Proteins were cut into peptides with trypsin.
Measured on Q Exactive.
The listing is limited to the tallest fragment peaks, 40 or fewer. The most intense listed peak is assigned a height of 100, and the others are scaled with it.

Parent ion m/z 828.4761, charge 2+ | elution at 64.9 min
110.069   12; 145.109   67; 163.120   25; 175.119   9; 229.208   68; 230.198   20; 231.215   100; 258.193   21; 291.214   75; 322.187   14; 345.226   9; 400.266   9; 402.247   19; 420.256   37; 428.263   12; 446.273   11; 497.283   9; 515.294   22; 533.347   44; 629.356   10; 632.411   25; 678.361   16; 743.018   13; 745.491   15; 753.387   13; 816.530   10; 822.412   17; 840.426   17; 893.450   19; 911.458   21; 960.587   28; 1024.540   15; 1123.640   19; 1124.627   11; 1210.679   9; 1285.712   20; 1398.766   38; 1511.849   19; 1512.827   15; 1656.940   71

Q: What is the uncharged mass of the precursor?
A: 1654.938 Da. Working: subtract the proton mass 1.00728 from the m/z, then multiply by 2.

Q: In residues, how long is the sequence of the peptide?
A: 13 amino acid residues.

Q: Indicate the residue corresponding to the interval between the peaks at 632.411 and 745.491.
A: The residue matching the gap of 113.080 is leucine or isoleucine (L/I), residue mass 113.084.

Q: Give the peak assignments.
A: 291.21 y1 +K[iTRAQ4plex], 420.26 y2 +E, 533.35 y3 +L, 632.41 y4 +V, 745.49 y5 +L, 816.53 y6 +A, 960.59 y8 +GS, 1123.64 y9 +Y, 1210.68 y10 +S, 1398.77 y12 +ST, 258.19 b1 +[iTRAQ4plex]-I, 345.23 b2 +S, 446.27 b3 +T, 753.39 b6 +SYG, 840.43 b7 +S, 911.46 b8 +A, 1024.54 b9 +L, 402.25 y2-H2O, 428.26 b3-H2O, 515.29 b4-H2O, 678.36 b5-H2O, 822.41 b7-H2O, 893.45 b8-H2O, 230.20 a1, 145.11 cleaved tag

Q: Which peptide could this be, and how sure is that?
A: [iTRAQ4plex]-ISTSYGSALVLEK[iTRAQ4plex] (99%)

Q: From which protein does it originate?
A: Yda (ESCNG_110041, A0AB74EQ56), residues 164 to 176.

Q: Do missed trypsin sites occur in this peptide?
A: Missed cleavages: none.